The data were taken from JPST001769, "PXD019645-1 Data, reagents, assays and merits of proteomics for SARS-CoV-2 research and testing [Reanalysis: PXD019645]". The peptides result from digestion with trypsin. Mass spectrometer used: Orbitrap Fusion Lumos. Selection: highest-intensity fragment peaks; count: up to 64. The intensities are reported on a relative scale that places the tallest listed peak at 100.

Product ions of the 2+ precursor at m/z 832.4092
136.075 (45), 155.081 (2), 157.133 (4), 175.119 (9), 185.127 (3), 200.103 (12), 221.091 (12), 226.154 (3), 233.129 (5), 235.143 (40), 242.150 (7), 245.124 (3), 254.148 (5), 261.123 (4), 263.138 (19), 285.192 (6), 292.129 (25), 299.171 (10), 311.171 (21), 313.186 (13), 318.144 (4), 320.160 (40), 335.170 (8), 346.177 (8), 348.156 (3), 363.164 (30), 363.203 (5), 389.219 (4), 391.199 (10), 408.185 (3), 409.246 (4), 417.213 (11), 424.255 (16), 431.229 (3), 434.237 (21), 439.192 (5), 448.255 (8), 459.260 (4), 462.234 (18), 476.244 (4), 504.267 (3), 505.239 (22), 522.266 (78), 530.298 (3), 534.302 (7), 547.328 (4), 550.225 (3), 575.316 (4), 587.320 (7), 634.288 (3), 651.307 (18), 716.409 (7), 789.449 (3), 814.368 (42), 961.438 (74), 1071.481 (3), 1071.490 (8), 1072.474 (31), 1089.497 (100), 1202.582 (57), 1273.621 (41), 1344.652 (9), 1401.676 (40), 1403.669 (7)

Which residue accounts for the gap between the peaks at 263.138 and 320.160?
The interval measures 57.022 and matches glycine (G), residue mass 57.021.

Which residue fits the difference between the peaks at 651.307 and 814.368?
Between the peaks lies a gap of 163.061, matching tyrosine (Y), for which the residue mass is 163.063.

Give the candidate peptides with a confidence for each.
1. VYGAAIQFYEPYSR [confident]

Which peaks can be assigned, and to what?
136.08 is immonium Y; 157.13 is int(AI-CO); 175.12 is y1; 185.13 is int(AI); 200.10 is int(GAA); 221.09 is int(YG); 233.13 is int(PY-CO); 235.14 is a2; 242.15 is int(IQ); 261.12 is int(PY); 263.14 is b2; 292.13 is int(YGA); 313.19 is int(AIQ); 320.16 is b3; 348.16 is int(PYS); 363.16 is int(YGAA); 363.20 is a4; 389.22 is int(IQF); 391.20 is b4; 408.19 is y3-NH3; 434.24 is a5; 462.23 is b5; 505.24 is y4-NH3; 522.27 is y4; 575.32 is b6; 634.29 is y5-NH3; 651.31 is y5; 814.37 is y6; 961.44 is y7; 1071.49 is y8-H2O; 1072.47 is y8-NH3; 1089.50 is y8; 1202.58 is y9; 1273.62 is y10; 1344.65 is y11; 1401.68 is y12

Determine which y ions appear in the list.
y1, y4, y5, y6, y7, y8, y9, y10, y11 and y12.